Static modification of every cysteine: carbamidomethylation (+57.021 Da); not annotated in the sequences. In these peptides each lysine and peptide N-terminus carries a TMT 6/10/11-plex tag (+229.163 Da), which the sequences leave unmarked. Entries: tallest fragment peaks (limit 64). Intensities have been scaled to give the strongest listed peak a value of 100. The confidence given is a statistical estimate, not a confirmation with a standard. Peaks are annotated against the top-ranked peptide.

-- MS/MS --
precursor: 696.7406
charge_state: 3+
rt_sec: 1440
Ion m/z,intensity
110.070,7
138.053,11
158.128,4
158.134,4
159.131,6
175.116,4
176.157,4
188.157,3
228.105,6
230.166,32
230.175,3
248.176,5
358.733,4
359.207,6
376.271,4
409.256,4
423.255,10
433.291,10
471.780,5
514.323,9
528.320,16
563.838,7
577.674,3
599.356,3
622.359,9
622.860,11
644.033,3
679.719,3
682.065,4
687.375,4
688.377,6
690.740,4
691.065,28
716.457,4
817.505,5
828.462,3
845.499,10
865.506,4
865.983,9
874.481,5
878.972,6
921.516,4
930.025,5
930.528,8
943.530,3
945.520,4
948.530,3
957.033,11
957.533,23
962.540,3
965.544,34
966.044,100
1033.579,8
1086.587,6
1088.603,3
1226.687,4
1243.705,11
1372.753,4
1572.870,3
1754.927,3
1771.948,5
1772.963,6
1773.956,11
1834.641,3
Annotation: 230.166 tag ion; 358.733 b2^2; 359.207 b1; 376.271 y1; 423.255 b3^2; 433.291 y2; 471.780 b4^2; 528.320 b5^2; 563.838 b6^2; 599.356 b7^2; 622.359 y10^2; 622.860 y10^2 M+1; 690.740 precursor-H2O^3; 691.065 precursor-NH3^3; 716.457 b2; 817.505 a3; 828.462 b11^2; 845.499 b3; 865.506 y12^2; 874.481 y6-NH3; 945.520 y7-NH3; 962.540 y7; 1033.579 y8; 1226.687 y10-NH3; 1243.705 y10; 1372.753 y11
Potential peptides:
1) EKEPIAASTNRGK 0.99
Modified residues: only the fixed ones | Precursor error: -14.7 ppm | Matched intensity: 39% | Backbone bonds with an ion: 9 of 12 | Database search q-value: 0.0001 | Residues the ladder does not order: S8-R11

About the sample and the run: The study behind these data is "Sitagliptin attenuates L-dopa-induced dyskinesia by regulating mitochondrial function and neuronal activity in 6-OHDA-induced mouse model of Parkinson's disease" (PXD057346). Sample species: Mus musculus. Recorded for this sample: run type: fraction series; material: striatum; mixed conditions: vehicle + L-dopa and sitagliptin + L-dopa; fraction: fraction 01. Protein digestion was performed with trypsin. Mass spectrometer Orbitrap Exploris 240, fragmentation HCD.